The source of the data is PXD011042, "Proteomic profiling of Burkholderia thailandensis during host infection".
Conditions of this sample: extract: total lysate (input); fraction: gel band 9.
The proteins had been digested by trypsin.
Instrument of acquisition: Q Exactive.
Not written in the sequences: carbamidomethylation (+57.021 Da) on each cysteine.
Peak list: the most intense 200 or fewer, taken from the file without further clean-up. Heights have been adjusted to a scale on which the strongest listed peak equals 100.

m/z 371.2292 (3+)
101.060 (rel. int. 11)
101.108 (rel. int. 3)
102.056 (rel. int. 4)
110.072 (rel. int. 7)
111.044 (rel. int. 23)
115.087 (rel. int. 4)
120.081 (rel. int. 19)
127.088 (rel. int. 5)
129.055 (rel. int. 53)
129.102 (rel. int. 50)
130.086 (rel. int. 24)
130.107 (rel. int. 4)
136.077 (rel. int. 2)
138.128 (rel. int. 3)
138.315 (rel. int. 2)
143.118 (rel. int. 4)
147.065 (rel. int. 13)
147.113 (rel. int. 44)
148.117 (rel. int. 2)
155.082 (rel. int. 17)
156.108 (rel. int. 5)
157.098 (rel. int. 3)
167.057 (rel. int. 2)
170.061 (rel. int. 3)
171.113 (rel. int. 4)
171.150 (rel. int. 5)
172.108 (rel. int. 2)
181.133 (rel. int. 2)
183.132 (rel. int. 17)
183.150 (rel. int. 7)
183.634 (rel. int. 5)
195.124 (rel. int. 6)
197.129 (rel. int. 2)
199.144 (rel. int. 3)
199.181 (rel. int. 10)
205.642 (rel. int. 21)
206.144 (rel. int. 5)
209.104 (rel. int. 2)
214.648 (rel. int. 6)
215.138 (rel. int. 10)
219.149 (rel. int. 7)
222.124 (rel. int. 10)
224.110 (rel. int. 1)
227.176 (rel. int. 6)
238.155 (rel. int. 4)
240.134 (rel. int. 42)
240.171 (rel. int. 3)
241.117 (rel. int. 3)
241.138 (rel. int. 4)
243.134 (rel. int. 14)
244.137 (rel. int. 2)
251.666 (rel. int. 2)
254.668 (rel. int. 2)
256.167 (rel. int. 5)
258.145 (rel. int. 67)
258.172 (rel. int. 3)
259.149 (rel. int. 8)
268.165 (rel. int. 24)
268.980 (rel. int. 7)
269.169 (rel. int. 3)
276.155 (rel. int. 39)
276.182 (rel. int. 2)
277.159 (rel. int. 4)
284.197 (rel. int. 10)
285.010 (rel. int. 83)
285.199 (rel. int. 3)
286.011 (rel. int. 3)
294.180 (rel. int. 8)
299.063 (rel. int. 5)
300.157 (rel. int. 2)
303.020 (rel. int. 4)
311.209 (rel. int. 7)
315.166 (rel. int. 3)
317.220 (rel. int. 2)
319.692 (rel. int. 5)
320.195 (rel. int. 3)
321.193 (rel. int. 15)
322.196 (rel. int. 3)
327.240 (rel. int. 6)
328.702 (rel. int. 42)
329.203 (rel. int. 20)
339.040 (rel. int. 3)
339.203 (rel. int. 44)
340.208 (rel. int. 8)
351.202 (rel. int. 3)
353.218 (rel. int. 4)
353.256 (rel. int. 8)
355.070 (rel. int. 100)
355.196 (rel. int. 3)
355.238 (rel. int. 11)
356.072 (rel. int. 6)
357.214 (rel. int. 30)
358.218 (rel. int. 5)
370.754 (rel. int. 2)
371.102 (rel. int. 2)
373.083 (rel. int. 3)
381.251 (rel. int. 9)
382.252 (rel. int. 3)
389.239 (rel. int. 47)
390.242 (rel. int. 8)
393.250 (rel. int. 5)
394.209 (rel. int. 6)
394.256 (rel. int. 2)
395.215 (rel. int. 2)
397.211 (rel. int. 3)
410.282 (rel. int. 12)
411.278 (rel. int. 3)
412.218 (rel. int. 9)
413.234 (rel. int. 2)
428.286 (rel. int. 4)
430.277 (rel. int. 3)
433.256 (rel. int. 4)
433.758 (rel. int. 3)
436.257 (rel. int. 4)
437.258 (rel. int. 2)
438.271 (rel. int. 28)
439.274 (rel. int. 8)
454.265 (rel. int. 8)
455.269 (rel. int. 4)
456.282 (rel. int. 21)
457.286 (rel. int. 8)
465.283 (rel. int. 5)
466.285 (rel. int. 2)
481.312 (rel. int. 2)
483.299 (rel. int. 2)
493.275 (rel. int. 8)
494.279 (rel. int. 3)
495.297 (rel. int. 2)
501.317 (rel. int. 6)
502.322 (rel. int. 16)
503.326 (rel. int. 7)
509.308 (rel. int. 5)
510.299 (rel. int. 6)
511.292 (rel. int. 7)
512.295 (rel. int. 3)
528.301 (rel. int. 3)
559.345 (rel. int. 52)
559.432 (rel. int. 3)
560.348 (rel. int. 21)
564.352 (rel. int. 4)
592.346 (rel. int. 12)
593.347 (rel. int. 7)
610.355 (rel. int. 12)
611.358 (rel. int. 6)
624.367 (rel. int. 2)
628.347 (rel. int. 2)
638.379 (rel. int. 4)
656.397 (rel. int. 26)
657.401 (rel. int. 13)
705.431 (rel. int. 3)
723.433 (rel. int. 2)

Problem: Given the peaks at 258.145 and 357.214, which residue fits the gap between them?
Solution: Peak-to-peak difference 99.069; matches valine (V), residue mass 99.068.

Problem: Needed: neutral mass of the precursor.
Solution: The m/z less the proton mass (1.00728), all multiplied by 3, is 1110.666 Da.

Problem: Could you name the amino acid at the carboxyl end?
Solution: Lysine (K).

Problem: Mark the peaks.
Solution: [(147.113, "y(1) +K"), (276.155, "y(2) +E"), (389.239, "y(3) +I"), (195.124, "y(3)^2"), (502.322, "y(4) +L"), (251.666, "y(4)^2"), (559.345, "y(5) +G"), (656.397, "y(6) +P"), (328.702, "y(6)^2"), (258.145, "b(2) +EK"), (357.214, "b(3) +V"), (456.282, "b(4) +V"), (610.355, "b(6) +PG"), (723.433, "b(7) +L"), (129.102, "y(1)-18"), (130.086, "y(1)-17"), (240.134, "b(2)-18"), (241.117, "b(2)-17"), (339.203, "b(3)-18"), (438.271, "b(4)-18"), (268.165, "b(5)-18^2"), (592.346, "b(6)-18"), (705.431, "b(7)-18"), (353.218, "b(7)-18^2"), (102.056, "a(1)"), (428.286, "a(4)"), (127.088, "int(PG-28)"), (143.118, "int(GL-28)"), (155.082, "int(PG)"), (171.113, "int(GL)"), (171.150, "int(VV-28)"), (197.129, "int(VP)"), (199.144, "int(VV)"), (199.181, "int(LI-28)"), (215.138, "int(IE-28)"), (227.176, "int(LI)"), (243.134, "int(IE)"), (284.197, "int(GLI)"), (327.240, "int(KVV)"), (381.251, "int(PGLI)"), (101.108, "K immonium"), (130.107, "y(1)-18 M+1"), (148.117, "y(1) M+1"), (241.138, "b(2)-18 M+1"), (244.137, "int(IE) M+1"), (259.149, "b(2) M+1"), (277.159, "y(2) M+1"), (285.199, "int(GLI) M+1"), (329.203, "y(6)^2 M+1"), (340.208, "b(3)-18 M+1"), (358.218, "b(3) M+1"), (382.252, "int(PGLI) M+1"), (390.242, "y(3) M+1"), (439.274, "b(4)-18 M+1"), (457.286, "b(4) M+1"), (503.326, "y(4) M+1"), (560.348, "y(5) M+1"), (593.347, "b(6)-18 M+1"), (611.358, "b(6) M+1"), (657.401, "y(6) M+1")]

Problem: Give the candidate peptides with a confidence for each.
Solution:
- EKVVPGLIEK: high

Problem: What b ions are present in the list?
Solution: b2, b3, b4, b6 and b7.